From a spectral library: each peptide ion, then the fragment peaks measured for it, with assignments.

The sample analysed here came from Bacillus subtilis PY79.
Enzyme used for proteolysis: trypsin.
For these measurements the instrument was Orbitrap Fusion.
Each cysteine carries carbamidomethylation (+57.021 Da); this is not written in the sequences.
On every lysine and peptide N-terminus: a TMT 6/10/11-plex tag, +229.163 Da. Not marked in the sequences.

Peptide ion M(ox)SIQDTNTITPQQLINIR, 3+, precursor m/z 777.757
101.071  1.7 imm. Q
110.071  3.0
120.081  2.4
169.134  1.7
175.119  4.4 y1
176.160  4.5
178.231  2.4
188.160  3.2
198.088  2.2
215.140  1.7
216.098  3.2
226.119  4.5
230.171  30.8 intact tag
248.181  4.7
259.268  100.0
315.260  4.0
343.255  3.0
354.178  5.8 PQQ internal
376.277  14.1
377.207  2.0 b1
400.241  2.8 b2-CH4SO
402.247  4.2 y3
437.287  1.7
464.239  4.1 b2
467.263  3.9 PQQL internal
485.331  2.5
489.361  4.7
504.336  2.7
513.326  4.0 b3-CH4SO
515.332  3.2 y4
543.852  1.7
549.329  5.2 a3
559.327  2.2
559.435  4.8
577.323  9.4 b3
587.430  8.6
602.446  4.5
616.352  2.3
617.420  2.3
628.416  5.0 y5
641.384  5.0 b4-CH4SO
701.440  1.6
705.383  6.6 b4
706.504  9.8
729.439  2.5
734.499  10.9
756.411  11.6 b5-CH4SO
756.477  7.6 y6
802.563  8.3
820.410  8.7 b5
831.551  2.8
857.460  3.5 b6-CH4SO
859.475  1.8
865.493  2.0
866.523  1.6
867.508  2.9 y7-NH3
884.533  5.5 y7
902.619  11.9
903.448  2.1 b6-H2O
917.483  1.7
921.457  4.4 b6
930.619  9.6
971.504  4.9 b7-CH4SO
974.611  2.3
981.587  36.0 y8
1015.710  1.7
1035.502  3.7 b7
1038.608  8.5
1043.596  3.2
1043.706  4.3
1044.589  6.6
1054.540  6.6
1058.700  1.6
1072.552  2.9 b8-CH4SO
1082.634  15.4 y9
1103.704  2.1
1118.540  7.4 b8-H2O
1129.741  1.8
1130.701  6.4
1136.551  3.2 b8
1158.736  9.8
1195.717  4.1 y10
1201.718  20.5
1259.778  1.8
1261.731  1.6
1328.804  3.2
1345.817  2.7
1371.730  2.3
1418.866  5.3
1529.862  12.5
1533.894  3.8
1616.897  5.1
1648.919  2.7
1701.980  2.2
1711.962  1.7
1843.062  2.2
1988.161  2.5
2173.280  10.8
2313.406  2.0
2330.412  12.8
P(correct): 99%